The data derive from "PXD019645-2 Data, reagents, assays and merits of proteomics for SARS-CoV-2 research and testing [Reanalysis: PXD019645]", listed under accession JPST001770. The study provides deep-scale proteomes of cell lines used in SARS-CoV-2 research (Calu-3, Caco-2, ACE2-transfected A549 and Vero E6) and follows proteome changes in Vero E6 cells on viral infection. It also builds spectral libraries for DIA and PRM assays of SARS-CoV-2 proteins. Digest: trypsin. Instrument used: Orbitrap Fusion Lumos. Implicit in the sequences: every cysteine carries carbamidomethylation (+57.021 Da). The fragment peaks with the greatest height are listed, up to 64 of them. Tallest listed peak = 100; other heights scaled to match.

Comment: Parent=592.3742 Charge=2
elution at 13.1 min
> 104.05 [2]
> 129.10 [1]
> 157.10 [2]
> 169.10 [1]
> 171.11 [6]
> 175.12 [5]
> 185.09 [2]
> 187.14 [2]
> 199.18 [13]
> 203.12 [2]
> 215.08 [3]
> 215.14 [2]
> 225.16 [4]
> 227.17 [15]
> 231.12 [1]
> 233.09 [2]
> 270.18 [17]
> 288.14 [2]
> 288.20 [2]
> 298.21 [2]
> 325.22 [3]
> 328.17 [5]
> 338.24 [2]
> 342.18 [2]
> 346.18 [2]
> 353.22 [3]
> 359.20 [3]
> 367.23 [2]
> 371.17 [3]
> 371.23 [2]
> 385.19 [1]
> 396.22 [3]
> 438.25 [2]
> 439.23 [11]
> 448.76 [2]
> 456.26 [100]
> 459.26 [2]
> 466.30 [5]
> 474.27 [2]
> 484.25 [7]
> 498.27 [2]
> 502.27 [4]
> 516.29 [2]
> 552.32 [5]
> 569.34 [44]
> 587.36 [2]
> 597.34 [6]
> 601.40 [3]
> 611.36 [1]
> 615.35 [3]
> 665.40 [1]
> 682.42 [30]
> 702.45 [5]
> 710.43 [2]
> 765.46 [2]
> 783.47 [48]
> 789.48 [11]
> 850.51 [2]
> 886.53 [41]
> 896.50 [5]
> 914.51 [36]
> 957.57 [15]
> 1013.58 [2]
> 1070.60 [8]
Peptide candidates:
#1 LLAPSTSLLLR, 0.99
Elemental formula: C54H98N14O15; Calculated mass: 1182.7336 Da; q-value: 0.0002; Neutral mass: 1182.734 Da; Residues the ladder does not order: S7-L9
Interpreted peaks: 175.12 is y1; 199.18 is a2; 227.17 is b2; 288.20 is y2; 298.21 is b3; 601.40 is y5; 702.45 is y6; 765.46 is b8-H2O; 789.48 is y7; 886.53 is y8; 957.57 is y9